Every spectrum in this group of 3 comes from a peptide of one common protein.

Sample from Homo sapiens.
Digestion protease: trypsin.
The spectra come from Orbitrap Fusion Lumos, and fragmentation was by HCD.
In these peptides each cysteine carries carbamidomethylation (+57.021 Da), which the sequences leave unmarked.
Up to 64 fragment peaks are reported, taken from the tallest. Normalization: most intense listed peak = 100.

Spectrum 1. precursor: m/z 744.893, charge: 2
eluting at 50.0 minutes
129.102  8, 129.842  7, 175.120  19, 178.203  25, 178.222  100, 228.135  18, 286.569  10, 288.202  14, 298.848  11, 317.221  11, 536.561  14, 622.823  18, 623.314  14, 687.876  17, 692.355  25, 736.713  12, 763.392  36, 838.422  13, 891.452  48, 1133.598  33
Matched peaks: 175.120 = y1; 288.202 = y2; 692.355 = y5; 763.392 = y6; 891.452 = y7; 1133.598 = y8; 228.135 = b3; 622.823 = y9-NH3(2+)
Possible peptides:
1) AGVQK(+114.04)QACMLIR | 0.99

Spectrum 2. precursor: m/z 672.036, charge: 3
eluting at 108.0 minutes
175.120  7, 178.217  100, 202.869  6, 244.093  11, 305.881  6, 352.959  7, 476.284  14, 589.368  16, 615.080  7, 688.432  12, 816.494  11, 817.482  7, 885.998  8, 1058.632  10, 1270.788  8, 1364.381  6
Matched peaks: 175.120 = y1; 476.284 = y4; 589.368 = y5; 688.432 = y6; 816.494 = y7; 1058.632 = y8; 1270.788 = y10; 885.998 = y15(2+); 244.093 = b2
Possible peptides:
1) DQSGVQELVK(+114.04)QVLSTLR | 0.99

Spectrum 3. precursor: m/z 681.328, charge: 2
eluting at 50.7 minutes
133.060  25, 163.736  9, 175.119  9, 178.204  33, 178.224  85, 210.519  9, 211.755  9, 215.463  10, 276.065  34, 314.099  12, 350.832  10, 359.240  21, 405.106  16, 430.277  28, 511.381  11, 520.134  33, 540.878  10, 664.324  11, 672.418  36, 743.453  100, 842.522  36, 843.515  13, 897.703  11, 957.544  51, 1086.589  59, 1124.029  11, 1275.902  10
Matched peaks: 175.119 = y1; 359.240 = y3; 430.277 = y4; 672.418 = y5; 743.453 = y6; 842.522 = y7; 957.544 = y8; 1086.589 = y9; 276.065 = b2; 405.106 = b3; 520.134 = b4
Possible peptides:
1) DCEDVAK(+114.04)AALR | 0.99

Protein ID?
Armadillo repeat-containing protein 6 (ARMC6, Q6NXE6).

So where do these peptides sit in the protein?
DQSGVQELVKQVLSTLR (336-352), AGVQKQACMLIR (428-439), DCEDVAKAALR (470-480).

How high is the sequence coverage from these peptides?
A total of 40 of 501 residues (8%).